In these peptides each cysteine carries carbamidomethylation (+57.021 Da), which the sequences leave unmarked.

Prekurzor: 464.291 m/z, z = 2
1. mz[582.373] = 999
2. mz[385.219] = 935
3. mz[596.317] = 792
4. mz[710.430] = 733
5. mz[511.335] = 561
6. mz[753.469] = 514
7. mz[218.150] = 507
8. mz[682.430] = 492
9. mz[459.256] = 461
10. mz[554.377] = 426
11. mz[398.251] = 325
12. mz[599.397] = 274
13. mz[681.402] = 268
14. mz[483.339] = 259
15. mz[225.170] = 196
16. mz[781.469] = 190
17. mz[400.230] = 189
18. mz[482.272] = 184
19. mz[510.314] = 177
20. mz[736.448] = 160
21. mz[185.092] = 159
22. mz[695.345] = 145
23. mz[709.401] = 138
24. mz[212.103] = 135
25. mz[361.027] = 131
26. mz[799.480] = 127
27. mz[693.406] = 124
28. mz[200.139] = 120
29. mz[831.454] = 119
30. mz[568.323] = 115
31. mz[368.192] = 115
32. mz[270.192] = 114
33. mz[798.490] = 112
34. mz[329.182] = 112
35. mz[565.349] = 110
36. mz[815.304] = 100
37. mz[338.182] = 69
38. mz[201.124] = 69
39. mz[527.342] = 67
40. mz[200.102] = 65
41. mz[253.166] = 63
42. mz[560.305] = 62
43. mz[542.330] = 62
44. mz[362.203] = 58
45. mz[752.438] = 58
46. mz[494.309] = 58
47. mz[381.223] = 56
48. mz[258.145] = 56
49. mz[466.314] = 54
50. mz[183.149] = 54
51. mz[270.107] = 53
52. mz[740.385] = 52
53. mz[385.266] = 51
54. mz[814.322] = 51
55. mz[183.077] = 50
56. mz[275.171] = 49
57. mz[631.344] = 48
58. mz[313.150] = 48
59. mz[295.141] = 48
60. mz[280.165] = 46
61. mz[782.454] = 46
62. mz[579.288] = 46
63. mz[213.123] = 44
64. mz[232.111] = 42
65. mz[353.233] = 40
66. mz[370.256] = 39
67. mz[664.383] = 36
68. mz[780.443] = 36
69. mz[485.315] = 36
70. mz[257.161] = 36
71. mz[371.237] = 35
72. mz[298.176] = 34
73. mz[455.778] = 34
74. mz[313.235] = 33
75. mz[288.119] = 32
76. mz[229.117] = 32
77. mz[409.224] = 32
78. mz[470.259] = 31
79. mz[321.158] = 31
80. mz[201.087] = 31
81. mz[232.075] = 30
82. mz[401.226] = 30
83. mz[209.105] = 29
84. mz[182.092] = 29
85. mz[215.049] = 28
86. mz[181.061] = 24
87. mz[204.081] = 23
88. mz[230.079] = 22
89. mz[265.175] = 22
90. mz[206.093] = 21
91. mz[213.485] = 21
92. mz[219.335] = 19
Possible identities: {"RLQLAQAK": "secure, 99%"}
PTMs: none | Theoretical neutral mass: 926.5661 Da | Share of listed intensity explained: 42% | Bonds covered: 6 of 7 | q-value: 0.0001 | Protein match: Dynein regulatory complex protein 10 (LMXM_16_1410, E9AQV3) | Protein positions: 387-394 | Taxon: Leishmania mexicana | Precursor neutral mass: 926.567 Da | Residues whose order the peaks leave open: R1-L2
Peak annotations: 200.139 = y2-H2O | 201.124 = y2-NH3 | 218.150 = y2 | 253.166 = b2-NH3 | 270.192 = b2 | 329.182 = y3-NH3 | 370.256 = a3 | 381.223 = b3-NH3 | 398.251 = b3 | 455.778 = p-NH3²⁺ | 483.339 = a4 | 494.309 = b4-NH3 | 511.335 = b4 | 554.377 = a5 | 565.349 = b5-NH3 | 582.373 = b5 | 693.406 = b6-NH3 | 710.430 = b6 | 753.469 = a7 | 781.469 = b7
Probable co-eluting peptide: RIDPNIAK [z=2] - 385.219 = b3 | 482.272 = b4 | 542.330 = y5 | 596.317 = b5 | 709.401 = b6

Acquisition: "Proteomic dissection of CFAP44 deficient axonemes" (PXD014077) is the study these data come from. Source species: Leishmania mexicana MHOM/GT/2001/U1103. Conditions of this sample: strain: MHOM/GT/2001/U1103 Cas9 T7; material: flagellar skeletons (axonemes) of promastigotes; genotype: parental (Cas9 T7); extract: detergent- and salt-insoluble flagellar skeleton fraction. Peptides were produced with trypsin as the protease. For these measurements the instrument was Q Exactive and fragmentation was done by HCD.